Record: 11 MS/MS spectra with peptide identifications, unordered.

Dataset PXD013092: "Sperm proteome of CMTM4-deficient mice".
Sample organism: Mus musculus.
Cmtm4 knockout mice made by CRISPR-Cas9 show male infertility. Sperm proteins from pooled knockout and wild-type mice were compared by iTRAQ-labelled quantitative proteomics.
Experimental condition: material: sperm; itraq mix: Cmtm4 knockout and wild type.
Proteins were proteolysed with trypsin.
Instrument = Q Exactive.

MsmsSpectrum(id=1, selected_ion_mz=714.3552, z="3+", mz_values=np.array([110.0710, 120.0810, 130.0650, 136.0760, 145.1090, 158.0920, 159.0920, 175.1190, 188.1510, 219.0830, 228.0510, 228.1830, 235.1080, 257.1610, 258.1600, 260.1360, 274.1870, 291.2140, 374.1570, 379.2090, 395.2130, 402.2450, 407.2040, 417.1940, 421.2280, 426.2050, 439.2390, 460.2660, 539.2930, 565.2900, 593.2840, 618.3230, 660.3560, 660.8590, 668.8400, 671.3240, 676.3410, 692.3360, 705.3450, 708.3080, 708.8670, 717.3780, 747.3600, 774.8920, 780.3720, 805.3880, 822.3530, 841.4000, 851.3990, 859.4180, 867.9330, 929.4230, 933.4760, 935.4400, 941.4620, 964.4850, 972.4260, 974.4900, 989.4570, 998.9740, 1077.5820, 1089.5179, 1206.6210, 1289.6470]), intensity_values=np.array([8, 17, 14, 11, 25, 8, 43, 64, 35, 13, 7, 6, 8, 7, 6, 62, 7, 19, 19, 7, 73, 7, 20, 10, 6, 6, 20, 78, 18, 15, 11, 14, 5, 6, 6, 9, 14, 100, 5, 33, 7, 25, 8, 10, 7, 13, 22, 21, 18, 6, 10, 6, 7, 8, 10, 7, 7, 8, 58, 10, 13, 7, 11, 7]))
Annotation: 120.0810 immonium F, 145.1090 cleaved tag, 158.0920 y1-NH3, 159.0920 immonium W, 175.1190 y1, 257.1610 y2-NH3, 260.1360 b1, 274.1870 y2, 379.2090 a2, 402.2450 int EK[+144.1021], 407.2040 b2, 460.2660 y3, 539.2930 y7++, 565.2900 a3, 593.2840 b3, 618.3230 int K[+144.1021]ETD, 660.3560 y9++, 660.8590 y9++ 13C, 668.8400 b8++, 676.3410 y5, 708.3080 b4, 708.8670 y10-NH3++, 717.3780 y10++, 774.8920 y11++, 805.3880 y6, 822.3530 b5, 841.4000 b11++, 859.4180 y12-NH3++, 867.9330 y12++, 935.4400 b6, 941.4620 y13++, 1077.5820 y7, 1206.6210 y8
Proposed sequence: [+144.1021]-DFWDNLEK[+144.1021]ETDWVR
Estimated probability: 99%
Other contenders: none found
Modified residues: an iTRAQ 4-plex tag on the N-terminus and an iTRAQ 4-plex tag on K8 | Theoretical neutral mass: 2140.0469 Da | Cleavages seen: 12 of 13 | Order not fixed by the main ion series: T10-D11

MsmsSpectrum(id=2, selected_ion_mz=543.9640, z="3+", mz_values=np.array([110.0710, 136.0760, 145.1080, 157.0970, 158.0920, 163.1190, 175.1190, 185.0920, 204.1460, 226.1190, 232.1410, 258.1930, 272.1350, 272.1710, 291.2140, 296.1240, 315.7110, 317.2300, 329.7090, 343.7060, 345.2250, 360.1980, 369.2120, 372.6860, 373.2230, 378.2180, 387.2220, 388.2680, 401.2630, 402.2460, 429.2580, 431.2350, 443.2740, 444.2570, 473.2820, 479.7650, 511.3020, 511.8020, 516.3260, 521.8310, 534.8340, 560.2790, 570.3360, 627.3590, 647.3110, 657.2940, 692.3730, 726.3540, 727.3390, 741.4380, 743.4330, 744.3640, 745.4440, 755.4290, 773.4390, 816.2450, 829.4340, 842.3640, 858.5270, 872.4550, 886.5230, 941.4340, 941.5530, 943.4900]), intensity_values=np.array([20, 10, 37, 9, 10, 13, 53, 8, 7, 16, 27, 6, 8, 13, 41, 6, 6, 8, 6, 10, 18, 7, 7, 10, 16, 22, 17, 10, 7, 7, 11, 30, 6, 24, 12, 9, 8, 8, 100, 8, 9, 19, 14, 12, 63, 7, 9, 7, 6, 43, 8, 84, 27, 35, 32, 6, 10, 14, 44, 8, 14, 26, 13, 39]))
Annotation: 145.1080 cleaved tag, 158.0920 y1-NH3, 175.1190 y1, 272.1350 y2-NH3, 343.7060 b5++, 360.1980 y3, 372.6860 y7++, 378.2180 b6-H2O++, 387.2220 b6++, 431.2350 y4, 560.2790 y5, 647.3110 y6, 726.3540 y7-H2O, 727.3390 y7-NH3, 744.3640 y7, 745.4440 a6, 755.4290 b6-H2O, 773.4390 b6, 858.5270 a7, 886.5230 b7
Proposed sequence: [+144.1021]-RLQGSSLPSEAANR
Estimated probability: 99%
Other contenders: none found
Modified residues: an iTRAQ 4-plex tag on the N-terminus | Theoretical neutral mass: 1628.8716 Da | Cleavages seen: 8 of 13 | Order not fixed by the main ion series: R1-S5, A12-N13

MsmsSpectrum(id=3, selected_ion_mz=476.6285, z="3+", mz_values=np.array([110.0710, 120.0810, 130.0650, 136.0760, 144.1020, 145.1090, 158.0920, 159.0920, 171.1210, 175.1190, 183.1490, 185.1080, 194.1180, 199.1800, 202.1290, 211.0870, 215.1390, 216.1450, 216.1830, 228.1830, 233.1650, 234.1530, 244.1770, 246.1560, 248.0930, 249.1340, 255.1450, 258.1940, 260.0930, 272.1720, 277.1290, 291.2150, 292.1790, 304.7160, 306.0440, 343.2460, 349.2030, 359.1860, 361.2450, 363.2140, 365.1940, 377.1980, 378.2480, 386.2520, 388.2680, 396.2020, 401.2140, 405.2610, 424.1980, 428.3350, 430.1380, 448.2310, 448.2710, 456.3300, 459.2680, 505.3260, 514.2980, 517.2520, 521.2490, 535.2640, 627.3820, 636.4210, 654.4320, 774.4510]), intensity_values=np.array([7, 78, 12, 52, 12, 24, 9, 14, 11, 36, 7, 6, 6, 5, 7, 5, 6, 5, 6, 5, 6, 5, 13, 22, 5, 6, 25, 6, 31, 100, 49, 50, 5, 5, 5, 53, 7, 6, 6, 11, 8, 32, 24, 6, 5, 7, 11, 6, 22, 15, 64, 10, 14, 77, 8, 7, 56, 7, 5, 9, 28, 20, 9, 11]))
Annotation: 120.0810 immonium F, 145.1090 cleaved tag, 158.0920 y1-NH3, 175.1190 y1, 216.1830 a1, 244.1770 b1, 255.1450 y2-NH3, 272.1720 y2, 343.2460 b2, 401.2140 y3, 428.3350 a3, 456.3300 b3, 514.2980 y4, 627.3820 y5, 636.4210 b5-H2O, 654.4320 b5, 774.4510 y6
Proposed sequence: [+144.1021]-VVLPTFILEPR
Estimated probability: 99%
Other contenders: none found
Modified residues: an iTRAQ 4-plex tag on the N-terminus | Theoretical neutral mass: 1426.8670 Da | Cleavages seen: 9 of 10 | Order not fixed by the main ion series: P4-T5

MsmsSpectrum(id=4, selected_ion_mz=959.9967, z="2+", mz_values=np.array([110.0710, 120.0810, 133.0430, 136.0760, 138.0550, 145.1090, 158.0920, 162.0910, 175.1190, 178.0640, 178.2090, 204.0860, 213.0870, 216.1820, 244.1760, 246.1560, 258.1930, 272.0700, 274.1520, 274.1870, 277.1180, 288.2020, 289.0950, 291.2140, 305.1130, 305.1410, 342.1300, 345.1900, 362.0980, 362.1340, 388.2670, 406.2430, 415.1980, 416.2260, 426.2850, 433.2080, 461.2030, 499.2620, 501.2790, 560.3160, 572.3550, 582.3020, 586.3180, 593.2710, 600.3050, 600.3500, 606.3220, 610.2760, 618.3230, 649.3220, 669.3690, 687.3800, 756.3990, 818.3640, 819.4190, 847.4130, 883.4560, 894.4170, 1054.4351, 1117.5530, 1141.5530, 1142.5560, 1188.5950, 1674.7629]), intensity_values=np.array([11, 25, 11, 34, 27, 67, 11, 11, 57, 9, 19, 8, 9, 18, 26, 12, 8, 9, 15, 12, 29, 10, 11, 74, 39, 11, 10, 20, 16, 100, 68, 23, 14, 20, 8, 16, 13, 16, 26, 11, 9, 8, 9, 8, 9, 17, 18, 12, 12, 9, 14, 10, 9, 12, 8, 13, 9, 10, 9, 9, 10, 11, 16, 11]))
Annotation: 110.0710 immonium H, 136.0760 immonium Y, 145.1090 cleaved tag, 158.0920 y1-NH3, 175.1190 y1, 246.1560 a1, 274.1520 b1, 274.1870 y2, 345.1900 b2, 416.2260 b3, 499.2620 b4-H2O, 560.3160 y5, 600.3050 b5-H2O, 618.3230 b5, 883.4560 y7, 1117.5530 y9, 1188.5950 y10
Proposed sequence: [+144.1021]-EAATTIAAYWHGTQVR
Estimated probability: 99%
Other contenders: none found
Modified residues: an iTRAQ 4-plex tag on the N-terminus | Theoretical neutral mass: 1917.9819 Da | Cleavages seen: 10 of 15 | Order not fixed by the main ion series: A8-Y9, W10-H11, G12-Q14

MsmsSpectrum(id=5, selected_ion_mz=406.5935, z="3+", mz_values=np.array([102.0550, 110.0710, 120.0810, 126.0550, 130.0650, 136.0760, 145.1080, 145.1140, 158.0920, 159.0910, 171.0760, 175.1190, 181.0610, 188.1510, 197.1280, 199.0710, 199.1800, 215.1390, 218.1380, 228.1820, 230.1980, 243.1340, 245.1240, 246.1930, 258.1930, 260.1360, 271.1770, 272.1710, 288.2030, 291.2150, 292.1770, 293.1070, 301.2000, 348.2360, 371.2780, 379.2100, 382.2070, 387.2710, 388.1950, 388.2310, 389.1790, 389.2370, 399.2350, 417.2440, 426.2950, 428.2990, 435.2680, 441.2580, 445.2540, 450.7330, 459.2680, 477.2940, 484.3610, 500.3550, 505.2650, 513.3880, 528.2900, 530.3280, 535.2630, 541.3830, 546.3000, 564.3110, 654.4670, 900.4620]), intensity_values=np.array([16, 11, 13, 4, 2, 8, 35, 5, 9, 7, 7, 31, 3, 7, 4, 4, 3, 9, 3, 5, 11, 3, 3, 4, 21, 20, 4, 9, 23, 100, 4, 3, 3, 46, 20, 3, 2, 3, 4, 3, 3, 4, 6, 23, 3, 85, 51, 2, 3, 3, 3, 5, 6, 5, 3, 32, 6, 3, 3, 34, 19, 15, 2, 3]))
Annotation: 102.0550 immonium E, 145.1080 cleaved tag, 215.1390 int IE-CO, 218.1380 y3++, 230.1980 a1, 243.1340 int IE, 258.1930 b1, 291.2150 y1, 348.2360 y2, 371.2780 b2, 428.2990 b3, 435.2680 y3, 513.3880 a4, 541.3830 b4, 546.3000 y4-H2O, 564.3110 y4, 654.4670 b5
Proposed sequence: [+144.1021]-ILGLIESGK[+144.1021]
Estimated probability: 99%
Other contenders: none found
Modified residues: an iTRAQ 4-plex tag on the N-terminus and an iTRAQ 4-plex tag on K9 | Theoretical neutral mass: 1216.7635 Da | Cleavages seen: 8 of 8 | Order not fixed by the main ion series: none

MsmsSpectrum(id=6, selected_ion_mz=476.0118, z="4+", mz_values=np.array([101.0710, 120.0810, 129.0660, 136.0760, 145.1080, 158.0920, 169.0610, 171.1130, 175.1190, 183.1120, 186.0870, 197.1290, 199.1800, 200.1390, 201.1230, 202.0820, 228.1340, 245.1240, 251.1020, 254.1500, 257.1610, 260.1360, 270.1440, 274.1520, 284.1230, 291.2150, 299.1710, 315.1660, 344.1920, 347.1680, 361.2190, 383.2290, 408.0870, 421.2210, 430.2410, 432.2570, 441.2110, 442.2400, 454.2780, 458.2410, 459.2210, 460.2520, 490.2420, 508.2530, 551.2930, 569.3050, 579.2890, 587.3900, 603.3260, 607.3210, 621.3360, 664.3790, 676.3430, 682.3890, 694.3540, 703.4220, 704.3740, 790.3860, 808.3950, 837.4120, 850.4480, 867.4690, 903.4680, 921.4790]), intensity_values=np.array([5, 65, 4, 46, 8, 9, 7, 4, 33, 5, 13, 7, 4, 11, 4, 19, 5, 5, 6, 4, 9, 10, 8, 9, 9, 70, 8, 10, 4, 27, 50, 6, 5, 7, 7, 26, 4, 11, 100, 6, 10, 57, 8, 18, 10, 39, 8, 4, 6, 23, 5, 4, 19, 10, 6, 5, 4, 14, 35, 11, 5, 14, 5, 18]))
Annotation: 101.0710 immonium Q, 120.0810 immonium F, 136.0760 immonium Y, 145.1080 cleaved tag, 158.0920 int GQ-CO, 171.1130 int IG, 183.1120 int SI-H2O, 186.0870 int GQ, 200.1390 int NL-CO, 201.1230 int SI, 202.0820 int SN, 228.1340 int NL, 260.1360 b1, 291.2150 y1, 299.1710 int IGQ, 315.1660 int SNL, 347.1680 b2, 432.2570 a3, 442.2400 b3-H2O, 454.2780 y2, 460.2520 b3, 551.2930 y3-H2O, 569.3050 y3, 607.3210 b4, 664.3790 y4-H2O, 676.3430 b5-H2O, 682.3890 y4, 694.3540 b5, 790.3860 b6-H2O, 808.3950 b6, 850.4480 y6-NH3, 867.4690 y6, 903.4680 b7-H2O, 921.4790 b7
Proposed sequence: [+144.1021]-DSIFSNLIGQLDYK[+144.1021]
Estimated probability: 99%
Other contenders: none found
Modified residues: an iTRAQ 4-plex tag on the N-terminus and an iTRAQ 4-plex tag on K14 | Theoretical neutral mass: 1900.0186 Da | Cleavages seen: 12 of 13 | Order not fixed by the main ion series: G9-Q10

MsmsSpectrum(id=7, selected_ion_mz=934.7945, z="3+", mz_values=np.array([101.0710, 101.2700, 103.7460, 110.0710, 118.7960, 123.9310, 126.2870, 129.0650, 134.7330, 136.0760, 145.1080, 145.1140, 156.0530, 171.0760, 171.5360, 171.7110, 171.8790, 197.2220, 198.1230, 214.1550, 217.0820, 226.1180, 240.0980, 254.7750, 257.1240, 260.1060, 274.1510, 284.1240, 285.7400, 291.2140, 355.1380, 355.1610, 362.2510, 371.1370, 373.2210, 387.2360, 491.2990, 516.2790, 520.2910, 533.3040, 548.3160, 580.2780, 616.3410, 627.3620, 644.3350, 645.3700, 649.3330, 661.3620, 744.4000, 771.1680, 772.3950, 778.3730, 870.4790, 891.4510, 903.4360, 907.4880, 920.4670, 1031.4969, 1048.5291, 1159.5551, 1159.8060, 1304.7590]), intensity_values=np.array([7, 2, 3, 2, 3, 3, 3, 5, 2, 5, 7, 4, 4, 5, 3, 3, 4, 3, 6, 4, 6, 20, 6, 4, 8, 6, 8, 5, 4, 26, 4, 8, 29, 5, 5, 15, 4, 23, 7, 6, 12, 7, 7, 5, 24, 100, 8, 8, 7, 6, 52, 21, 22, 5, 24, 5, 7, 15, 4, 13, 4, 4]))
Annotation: 101.0710 immonium Q, 145.1080 cleaved tag, 198.1230 int PQ-CO, 217.0820 int DT, 226.1180 int PQ, 257.1240 int QQ, 260.1060 int QM, 274.1510 b1, 284.1240 int PGE, 291.2140 y1, 355.1610 int EPQ, 362.2510 y2, 387.2360 b2, 491.2990 y3, 516.2790 b3, 548.3160 y4, 616.3410 a4, 627.3620 y5-H2O, 644.3350 b4, 645.3700 y5, 744.4000 a5, 772.3950 b5, 870.4790 y7, 903.4360 b6, 1031.4969 b7, 1159.5551 b8
Proposed sequence: [+144.1021]-ELEQQMQQILDDTSEPQPGEAK[+144.1021]
Estimated probability: 99%
Other contenders: none found
Modified residues: an iTRAQ 4-plex tag on the N-terminus and an iTRAQ 4-plex tag on K22 | Theoretical neutral mass: 2801.3633 Da | Cleavages seen: 14 of 21 | Order not fixed by the main ion series: I9-E15, P16-Q17

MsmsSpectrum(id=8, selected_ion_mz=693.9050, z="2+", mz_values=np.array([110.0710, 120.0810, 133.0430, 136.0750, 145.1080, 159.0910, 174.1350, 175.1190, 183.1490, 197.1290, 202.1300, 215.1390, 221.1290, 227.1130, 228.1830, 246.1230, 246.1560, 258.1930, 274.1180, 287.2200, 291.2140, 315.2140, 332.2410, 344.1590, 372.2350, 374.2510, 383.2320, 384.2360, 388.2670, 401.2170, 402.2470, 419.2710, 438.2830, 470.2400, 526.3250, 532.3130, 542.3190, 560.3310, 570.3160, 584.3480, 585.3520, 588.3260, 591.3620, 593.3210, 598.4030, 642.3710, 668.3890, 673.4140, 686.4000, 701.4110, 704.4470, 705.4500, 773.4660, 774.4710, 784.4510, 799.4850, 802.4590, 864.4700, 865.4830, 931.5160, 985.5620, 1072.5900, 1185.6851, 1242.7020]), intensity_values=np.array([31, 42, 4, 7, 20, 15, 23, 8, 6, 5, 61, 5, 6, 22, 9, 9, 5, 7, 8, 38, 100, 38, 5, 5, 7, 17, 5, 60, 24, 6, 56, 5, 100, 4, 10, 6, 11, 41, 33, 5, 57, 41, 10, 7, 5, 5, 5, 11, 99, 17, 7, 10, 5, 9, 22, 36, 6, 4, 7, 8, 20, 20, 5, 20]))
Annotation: 120.0810 immonium F, 145.1080 cleaved tag, 159.0910 immonium W, 174.1350 a1, 197.1290 int IT-H2O, 202.1300 b1, 215.1390 int IT, 246.1230 int SW-CO, 274.1180 int SW, 287.2200 a2, 291.2140 y1, 315.2140 b2, 374.2510 a3, 384.2360 b3-H2O, 401.2170 int WIT, 402.2470 b3, 438.2830 y2, 560.3310 a4, 570.3160 b4-H2O, 585.3520 y3, 588.3260 b4, 668.3890 y4-H2O, 673.4140 a5, 686.4000 y4, 701.4110 b5, 784.4510 b6-H2O, 799.4850 y5, 802.4590 b6, 931.5160 b7-H2O, 985.5620 y6, 1072.5900 y7, 1185.6851 y8
Proposed sequence: [+144.1021]-GLSWITFFK[+144.1021]
Estimated probability: 99%
Other contenders: none found
Modified residues: an iTRAQ 4-plex tag on the N-terminus and an iTRAQ 4-plex tag on K9 | Theoretical neutral mass: 1385.7951 Da | Cleavages seen: 8 of 8 | Order not fixed by the main ion series: none

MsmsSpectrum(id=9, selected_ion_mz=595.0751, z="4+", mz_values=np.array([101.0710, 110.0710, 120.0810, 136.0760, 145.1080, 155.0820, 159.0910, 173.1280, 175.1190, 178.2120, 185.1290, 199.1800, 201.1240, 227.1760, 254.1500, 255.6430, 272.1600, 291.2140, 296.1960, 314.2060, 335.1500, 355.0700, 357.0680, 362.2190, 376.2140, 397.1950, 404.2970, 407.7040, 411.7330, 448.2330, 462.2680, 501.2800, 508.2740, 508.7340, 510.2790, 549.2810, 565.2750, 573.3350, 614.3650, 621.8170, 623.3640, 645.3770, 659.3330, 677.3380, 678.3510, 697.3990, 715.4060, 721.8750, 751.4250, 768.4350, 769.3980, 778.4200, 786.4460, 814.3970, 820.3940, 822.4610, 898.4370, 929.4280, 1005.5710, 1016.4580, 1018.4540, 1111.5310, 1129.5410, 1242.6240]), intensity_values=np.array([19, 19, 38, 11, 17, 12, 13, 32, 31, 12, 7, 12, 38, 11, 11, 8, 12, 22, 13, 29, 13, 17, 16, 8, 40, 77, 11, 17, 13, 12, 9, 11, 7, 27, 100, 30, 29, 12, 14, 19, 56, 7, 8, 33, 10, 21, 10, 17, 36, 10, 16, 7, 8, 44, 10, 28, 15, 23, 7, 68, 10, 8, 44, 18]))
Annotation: 101.0710 immonium Q, 110.0710 immonium H, 145.1080 cleaved tag, 173.1280 int LS-CO, 175.1190 y1, 185.1290 int AL, 199.1800 int II-CO, 201.1240 int LS, 227.1760 int II, 254.1500 int ALS-H2O, 255.6430 b3++, 272.1600 int ALS, 296.1960 int LSL-H2O, 314.2060 int LSL, 335.1500 y2, 376.2140 b5++, 397.1950 b2, 407.7040 y6++, 411.7330 b6++, 448.2330 y3, 508.7340 y8++, 510.2790 b3, 549.2810 y4, 565.2750 y9++, 621.8170 y10++, 623.3640 b4, 659.3330 y5-H2O, 677.3380 y5, 721.8750 y12++, 751.4250 b5, 778.4200 y13++, 814.3970 y6, 822.4610 b6, 929.4280 y7, 1016.4580 y8, 1111.5310 y9-H2O, 1129.5410 y9, 1242.6240 y10
Proposed sequence: [+144.1021]-HDIIQALSLLLSDHQTLC[+57.0215]R
Estimated probability: 99%
Other contenders: none found
Modified residues: an iTRAQ 4-plex tag on the N-terminus and carbamidomethylation on C18 | Theoretical neutral mass: 2376.2705 Da | Cleavages seen: 16 of 18 | Order not fixed by the main ion series: H1-D2, S8-L9

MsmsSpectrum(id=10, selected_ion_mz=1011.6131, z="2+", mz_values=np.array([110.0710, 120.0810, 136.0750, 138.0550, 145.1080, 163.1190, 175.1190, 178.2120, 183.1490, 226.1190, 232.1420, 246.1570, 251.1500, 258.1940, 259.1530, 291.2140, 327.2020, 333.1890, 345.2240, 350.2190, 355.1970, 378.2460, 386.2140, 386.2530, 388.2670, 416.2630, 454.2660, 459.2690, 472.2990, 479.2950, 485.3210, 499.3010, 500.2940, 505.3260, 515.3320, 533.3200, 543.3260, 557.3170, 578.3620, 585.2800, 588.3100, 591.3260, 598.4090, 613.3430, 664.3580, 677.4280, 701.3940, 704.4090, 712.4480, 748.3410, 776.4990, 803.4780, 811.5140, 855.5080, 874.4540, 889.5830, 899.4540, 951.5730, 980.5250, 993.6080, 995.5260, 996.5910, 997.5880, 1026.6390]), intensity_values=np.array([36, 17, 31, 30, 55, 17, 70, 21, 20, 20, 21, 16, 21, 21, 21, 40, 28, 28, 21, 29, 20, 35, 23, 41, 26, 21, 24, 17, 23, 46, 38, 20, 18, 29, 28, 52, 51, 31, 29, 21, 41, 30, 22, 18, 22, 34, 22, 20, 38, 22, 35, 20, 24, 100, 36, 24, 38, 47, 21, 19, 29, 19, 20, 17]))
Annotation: 110.0710 immonium H, 145.1080 cleaved tag, 232.1420 b1, 291.2140 y1, 333.1890 b2, 350.2190 int LVH, 355.1970 int LPSG, 378.2460 y2, 454.2660 int PSGLV, 479.2950 y3, 515.3320 a4, 543.3260 b4, 578.3620 y4, 591.3260 int PSGLVH, 677.4280 y5, 776.4990 y6, 889.5830 y7, 996.5910 b9, 997.5880 b9 13C, 1026.6390 y8
Proposed sequence: [+144.1021]-STPLPSGLVHLVVVTSK[+144.1021]
Estimated probability: 99%
Other contenders: none found
Modified residues: an iTRAQ 4-plex tag on the N-terminus and an iTRAQ 4-plex tag on K17 | Theoretical neutral mass: 2021.2128 Da | Cleavages seen: 11 of 16 | Order not fixed by the main ion series: P3-L4, P5-V9

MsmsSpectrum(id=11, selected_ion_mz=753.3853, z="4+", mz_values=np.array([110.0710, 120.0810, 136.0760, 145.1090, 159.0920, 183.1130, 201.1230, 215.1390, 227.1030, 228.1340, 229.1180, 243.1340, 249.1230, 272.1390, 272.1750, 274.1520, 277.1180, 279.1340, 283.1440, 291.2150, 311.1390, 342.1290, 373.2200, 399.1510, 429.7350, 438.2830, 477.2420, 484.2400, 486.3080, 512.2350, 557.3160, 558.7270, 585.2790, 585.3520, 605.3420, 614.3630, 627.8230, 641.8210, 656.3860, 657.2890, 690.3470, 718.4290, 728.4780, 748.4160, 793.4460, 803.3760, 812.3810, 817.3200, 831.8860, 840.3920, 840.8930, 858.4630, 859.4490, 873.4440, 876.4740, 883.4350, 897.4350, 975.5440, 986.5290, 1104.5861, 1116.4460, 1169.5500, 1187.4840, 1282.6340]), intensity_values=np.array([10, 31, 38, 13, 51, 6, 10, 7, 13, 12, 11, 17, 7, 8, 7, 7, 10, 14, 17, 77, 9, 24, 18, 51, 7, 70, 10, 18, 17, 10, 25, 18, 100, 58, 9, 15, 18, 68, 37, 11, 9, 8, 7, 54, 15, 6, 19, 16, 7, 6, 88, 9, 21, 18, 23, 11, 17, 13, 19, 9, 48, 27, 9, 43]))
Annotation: 110.0710 immonium H, 120.0810 immonium F, 136.0760 immonium Y, 145.1090 cleaved tag, 201.1230 int DL-CO, 215.1390 int LE-CO, 227.1030 int PE, 228.1340 int VQ, 229.1180 int DL, 243.1340 int LE, 283.1440 int YF-CO, 291.2150 y1, 311.1390 int YF, 342.1290 int PED, 399.1510 int PEDG, 438.2830 y2, 477.2420 b7++, 512.2350 int PEDGL, 557.3160 b4, 585.2790 b9++, 585.3520 y3, 641.8210 b10++, 656.3860 b5, 690.3470 b11++, 748.4160 y4, 793.4460 b6, 803.3760 b13-H2O++, 812.3810 b13++, 831.8860 b14-H2O++, 840.8930 b14++, 859.4490 y5-NH3, 876.4740 y5, 897.4350 b15++, 975.5440 y6, 1104.5861 y7, 1169.5500 b9, 1282.6340 b10
Proposed sequence: [+144.1021]-VQNAVHC[+57.0215]TDLPEDGLLEVQYFFK[+144.1021]
Estimated probability: 99%
Other contenders: none found
Modified residues: an iTRAQ 4-plex tag on the N-terminus, carbamidomethylation on C7 and an iTRAQ 4-plex tag on K23 | Theoretical neutral mass: 3009.5150 Da | Cleavages seen: 17 of 22 | Order not fixed by the main ion series: V1-A4, T8-D9, E12-D13